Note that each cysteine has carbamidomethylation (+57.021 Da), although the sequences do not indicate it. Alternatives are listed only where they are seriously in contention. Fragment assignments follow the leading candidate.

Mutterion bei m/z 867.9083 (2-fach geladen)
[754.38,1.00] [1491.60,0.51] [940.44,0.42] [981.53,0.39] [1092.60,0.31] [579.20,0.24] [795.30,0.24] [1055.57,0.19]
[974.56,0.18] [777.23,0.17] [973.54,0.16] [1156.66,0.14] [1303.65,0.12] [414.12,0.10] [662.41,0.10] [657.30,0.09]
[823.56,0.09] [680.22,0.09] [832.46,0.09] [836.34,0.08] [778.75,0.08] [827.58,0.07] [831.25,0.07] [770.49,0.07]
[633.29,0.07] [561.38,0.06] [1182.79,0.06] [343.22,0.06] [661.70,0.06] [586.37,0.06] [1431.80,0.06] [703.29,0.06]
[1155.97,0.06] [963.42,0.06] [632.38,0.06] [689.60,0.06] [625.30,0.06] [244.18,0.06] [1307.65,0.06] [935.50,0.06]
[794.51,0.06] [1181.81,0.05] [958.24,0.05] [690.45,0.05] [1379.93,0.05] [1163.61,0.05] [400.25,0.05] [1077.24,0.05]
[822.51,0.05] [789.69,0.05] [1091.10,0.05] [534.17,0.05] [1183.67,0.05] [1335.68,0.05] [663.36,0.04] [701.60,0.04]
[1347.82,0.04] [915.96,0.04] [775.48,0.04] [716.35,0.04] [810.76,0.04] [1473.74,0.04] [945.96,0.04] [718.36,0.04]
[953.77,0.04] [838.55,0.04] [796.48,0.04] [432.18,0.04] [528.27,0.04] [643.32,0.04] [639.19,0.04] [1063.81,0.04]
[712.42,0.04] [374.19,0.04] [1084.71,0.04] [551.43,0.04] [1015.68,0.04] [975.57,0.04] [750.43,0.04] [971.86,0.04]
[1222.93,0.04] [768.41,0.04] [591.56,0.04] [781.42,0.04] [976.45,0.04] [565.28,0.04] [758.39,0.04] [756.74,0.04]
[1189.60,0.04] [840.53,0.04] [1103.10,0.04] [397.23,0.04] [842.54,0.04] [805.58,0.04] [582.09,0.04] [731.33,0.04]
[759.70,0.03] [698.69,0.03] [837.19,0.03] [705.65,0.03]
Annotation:
y2 +PK 244.18
y3 +V 343.22
y4 +G 400.25
y5 +Q 528.27
y6 +E 657.30
y7 +P 754.38
y8 +W 940.44
y9 +D 1055.57
y10 +T 1156.66
y11 +F 1303.65
y12^2 +Q 716.35
b3 +(fo)-QFQ 432.18
b4 +F 579.20
b5 +T 680.22
b6 +D 795.30
b7 +W 981.53
b10 +PEQ 1335.68
b12 +GV 1491.60
b3-H2O 414.12
b5-H2O 662.41
b6-H2O 777.23
b7-H2O 963.42
b6+i 796.48
Match: (fo)-QFQFTDWPEQGVPK
Probability: 90%
Modified residues: formylation on the N-terminus; Monoisotopic mass: 1733.8049 Da; Mass error: -1.7 ppm; Stretches of unproven order: Q1-F2, P13-K14

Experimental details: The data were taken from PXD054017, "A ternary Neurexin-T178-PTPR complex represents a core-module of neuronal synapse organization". Organisms in this study: Mus musculus and Rattus norvegicus. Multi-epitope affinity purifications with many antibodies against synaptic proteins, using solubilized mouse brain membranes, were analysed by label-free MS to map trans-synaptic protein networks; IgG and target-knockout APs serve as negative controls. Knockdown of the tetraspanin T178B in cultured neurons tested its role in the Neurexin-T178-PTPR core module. Experimental condition: material: brain membrane fraction; treatment: affinity purification with anti-NRX1-3; method: Orbitrap Elite, CID top10. Enzyme: trypsin. Fragment tolerance: 0.5 m/z.